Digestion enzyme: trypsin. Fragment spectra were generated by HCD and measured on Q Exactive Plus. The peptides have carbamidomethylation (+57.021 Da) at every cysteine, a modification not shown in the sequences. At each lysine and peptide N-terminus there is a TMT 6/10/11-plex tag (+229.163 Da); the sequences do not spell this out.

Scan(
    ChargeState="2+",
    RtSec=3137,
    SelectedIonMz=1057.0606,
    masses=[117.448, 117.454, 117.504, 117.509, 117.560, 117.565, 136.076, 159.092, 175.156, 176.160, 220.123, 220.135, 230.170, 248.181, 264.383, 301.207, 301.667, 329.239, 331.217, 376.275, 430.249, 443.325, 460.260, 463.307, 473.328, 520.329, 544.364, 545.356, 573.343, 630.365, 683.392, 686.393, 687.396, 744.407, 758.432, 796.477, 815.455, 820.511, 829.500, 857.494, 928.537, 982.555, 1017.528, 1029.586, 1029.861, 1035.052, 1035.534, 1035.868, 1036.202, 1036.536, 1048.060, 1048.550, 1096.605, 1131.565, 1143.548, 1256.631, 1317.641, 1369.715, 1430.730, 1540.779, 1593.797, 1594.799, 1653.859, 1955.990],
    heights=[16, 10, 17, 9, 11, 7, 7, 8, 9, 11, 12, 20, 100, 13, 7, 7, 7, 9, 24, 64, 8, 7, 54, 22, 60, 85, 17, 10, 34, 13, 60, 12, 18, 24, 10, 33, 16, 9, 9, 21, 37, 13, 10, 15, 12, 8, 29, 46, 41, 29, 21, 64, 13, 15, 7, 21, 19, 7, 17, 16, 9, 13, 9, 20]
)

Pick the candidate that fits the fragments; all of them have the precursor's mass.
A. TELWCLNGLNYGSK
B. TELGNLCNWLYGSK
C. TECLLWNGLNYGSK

Answer: B, TELGNLCNWLYGSK. Matches among the b and y ions: 11 for A, 22 for B and 9 for C.

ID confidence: 99%
Assignments: 376.275: y1 | 463.307: y2 | 520.329: y3 | 683.392: y4 | 796.477: y5 | 982.555: y6 | 1096.605: y7 | 1256.631: y8 | 1369.715: y9 | 1540.779: y11 | 1653.859: y12 | 331.217: b1 | 460.260: b2 | 573.343: b3 | 630.365: b4 | 744.407: b5 | 857.494: b6 | 1017.528: b7 | 1131.565: b8 | 1317.641: b9 | 1430.730: b10 | 1593.797: b11 | 829.500: a6 | 1048.060: parent-H2O^2+ | 1048.550: parent-NH3^2+ | 136.076: immonium Y | 159.092: immonium W | 230.170: tag ion | 1594.799: b11 13C